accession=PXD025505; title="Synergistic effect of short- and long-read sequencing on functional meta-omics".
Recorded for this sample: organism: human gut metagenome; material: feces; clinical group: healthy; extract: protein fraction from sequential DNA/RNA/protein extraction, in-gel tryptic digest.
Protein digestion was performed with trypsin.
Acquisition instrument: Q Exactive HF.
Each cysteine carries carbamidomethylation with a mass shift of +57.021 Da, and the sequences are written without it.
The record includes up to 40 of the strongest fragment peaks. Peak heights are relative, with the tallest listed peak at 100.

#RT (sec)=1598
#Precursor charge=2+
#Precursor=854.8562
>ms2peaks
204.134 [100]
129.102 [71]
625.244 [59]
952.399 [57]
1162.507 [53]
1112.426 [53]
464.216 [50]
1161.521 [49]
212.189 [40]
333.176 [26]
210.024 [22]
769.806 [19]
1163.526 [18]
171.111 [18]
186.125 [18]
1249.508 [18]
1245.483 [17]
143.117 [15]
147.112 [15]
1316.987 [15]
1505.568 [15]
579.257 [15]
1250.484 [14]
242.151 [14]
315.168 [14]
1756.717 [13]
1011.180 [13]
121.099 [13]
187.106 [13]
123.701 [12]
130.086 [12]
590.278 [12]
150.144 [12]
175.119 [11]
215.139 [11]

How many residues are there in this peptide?
16 residues long.

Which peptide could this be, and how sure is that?
GIASMHCSANTDMEGK
Est. probability: 99%

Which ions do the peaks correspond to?
147.11 y(1), 204.13 y(2), 333.18 y(3), 464.22 y(4), 952.40 y(9), 1112.43 y(10), 1249.51 y(11), 625.24 y(11)^2, 769.81 y(14)^2, 171.11 b(2), 242.15 b(3), 1245.48 b(12), 1505.57 b(14), 129.10 y(1)-H2O, 130.09 y(1)-NH3, 186.13 y(2)-H2O, 187.11 y(2)-NH3, 315.17 y(3)-H2O, 143.12 a(2)